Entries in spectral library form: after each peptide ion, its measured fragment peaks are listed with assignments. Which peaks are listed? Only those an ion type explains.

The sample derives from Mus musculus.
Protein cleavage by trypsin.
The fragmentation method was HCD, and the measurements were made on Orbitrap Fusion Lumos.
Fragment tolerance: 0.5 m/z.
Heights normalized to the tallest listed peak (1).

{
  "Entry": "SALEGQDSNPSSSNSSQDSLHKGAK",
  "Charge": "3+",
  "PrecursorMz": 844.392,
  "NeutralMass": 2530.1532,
  "m_z": [129.1, 131.1, 159.1, 272.2, 275.2, 401.2, 402.1, 403.3, 586.4, 767.1, 791.9, 815.5, 839.3, 902.3, 916.1, 973.6, 1037.7, 1057.3, 1066.2, 1121.7, 1130.7, 1187.3, 1271.6, 1272.4],
  "relInt": [0.019, 0.077, 0.118, 0.198, 0.033, 0.116, 0.022, 0.032, 0.031, 0.061, 0.228, 0.550, 0.201, 0.034, 0.329, 0.395, 0.171, 0.135, 1.000, 0.101, 0.578, 0.098, 0.017, 0.017],
  "annotation": ["y1-H2O", "a2", "b2", "b3", "y3", "b4", "b4 isotope", "y4", "b6", "y15^2", "y23^3", "y16^2", "b17^2", "b9", "y18^2", "y19^2", "y20^2", "y21-H2O^2", "y21^2", "y22-H2O^2", "y22^2", "y23^2", "y12", "y12 isotope"]
}
Reliability: very strong, 99%